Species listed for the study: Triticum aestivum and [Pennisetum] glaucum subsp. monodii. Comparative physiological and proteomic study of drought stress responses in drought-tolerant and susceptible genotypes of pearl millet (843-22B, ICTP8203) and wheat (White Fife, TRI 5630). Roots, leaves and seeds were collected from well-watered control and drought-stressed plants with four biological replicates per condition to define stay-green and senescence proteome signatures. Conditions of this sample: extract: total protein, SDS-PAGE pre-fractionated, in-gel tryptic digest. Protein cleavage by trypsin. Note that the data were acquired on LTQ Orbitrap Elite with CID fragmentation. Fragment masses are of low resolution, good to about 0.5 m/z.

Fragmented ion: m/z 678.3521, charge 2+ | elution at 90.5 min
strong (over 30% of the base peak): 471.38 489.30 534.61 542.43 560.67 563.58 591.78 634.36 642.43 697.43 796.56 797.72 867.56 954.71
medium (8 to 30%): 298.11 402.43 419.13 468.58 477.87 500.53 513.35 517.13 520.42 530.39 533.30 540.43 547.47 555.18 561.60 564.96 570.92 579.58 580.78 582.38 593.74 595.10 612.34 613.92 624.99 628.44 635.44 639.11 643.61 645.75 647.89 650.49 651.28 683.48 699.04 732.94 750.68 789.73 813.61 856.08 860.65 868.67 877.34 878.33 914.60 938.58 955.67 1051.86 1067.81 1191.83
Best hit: [Acetyl]-MDLSAVHAALSAK
Certainty: 0.99
Formula: C58H98N16O19S; Calculated monoisotopic mass: 1354.6915 Da; Mass error: -1.4 ppm; Share of listed intensity explained: 45%; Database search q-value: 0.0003
Identified fragments: 560.67 y6, 697.43 y7, 796.56 y8, 954.71 y10, 477.87 y10++, 1067.81 y11, 534.61 y11++, 591.78 y12++, 402.43 b3, 938.58 b9, 1051.86 b10, 542.43 b5-H2O, 1191.83 b12-H2O, 471.38 b4-H2O or y5-H2O, 489.30 b4 or y5, 867.56 y9 or b8, 561.60 y6 iso1, 797.72 y8 iso1, 955.67 y10 iso1